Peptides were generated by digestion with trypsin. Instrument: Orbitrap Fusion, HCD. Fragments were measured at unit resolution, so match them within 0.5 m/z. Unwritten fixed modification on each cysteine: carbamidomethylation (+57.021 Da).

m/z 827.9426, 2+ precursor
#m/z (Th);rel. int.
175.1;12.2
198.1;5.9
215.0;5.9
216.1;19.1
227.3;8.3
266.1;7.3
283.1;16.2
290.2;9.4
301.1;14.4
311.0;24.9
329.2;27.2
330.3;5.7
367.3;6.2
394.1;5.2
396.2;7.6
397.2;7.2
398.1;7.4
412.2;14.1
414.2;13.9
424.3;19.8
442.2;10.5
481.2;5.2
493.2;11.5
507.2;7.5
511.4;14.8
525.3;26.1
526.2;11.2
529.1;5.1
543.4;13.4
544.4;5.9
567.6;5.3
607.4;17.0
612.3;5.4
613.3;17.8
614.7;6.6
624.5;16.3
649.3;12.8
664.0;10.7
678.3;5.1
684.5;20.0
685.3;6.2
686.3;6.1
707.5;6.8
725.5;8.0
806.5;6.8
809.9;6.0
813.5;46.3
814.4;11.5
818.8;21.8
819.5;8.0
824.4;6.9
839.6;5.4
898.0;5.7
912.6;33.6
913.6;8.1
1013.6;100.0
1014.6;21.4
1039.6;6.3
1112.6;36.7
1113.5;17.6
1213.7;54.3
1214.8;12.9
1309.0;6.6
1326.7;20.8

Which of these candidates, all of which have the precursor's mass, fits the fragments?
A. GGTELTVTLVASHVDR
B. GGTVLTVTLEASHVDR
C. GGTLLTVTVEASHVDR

Candidate C, GGTLLTVTVEASHVDR.

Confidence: 0.99
Fragment annotation: 1013.6 y9+ | 1213.7 y11+ | 813.5 y7+ | 1112.6 y10+ | 912.6 y8+ | 329.2 b4+ | 525.3 b6-H2O+ | 1014.6 y9+ 13C | 1326.7 y12+ | 684.5 y6+ | 424.3 b5-H2O+ | 216.1 b3+ | 613.3 y5+ | 1113.5 y10+ 13C | 607.4 y11++ | 624.5 b7-H2O+ | 543.4 b6+ | 1214.8 y11+ 13C | 175.1 y1+ | 814.4 y7+ 13C | 664.0 y12++ | 290.2 y2+ | 913.6 y8+ 13C | 725.5 b8-H2O+ | 824.4 b9-H2O+ | 685.3 y6+ 13C | 198.1 b3-H2O+ | 544.4 b6+ 13C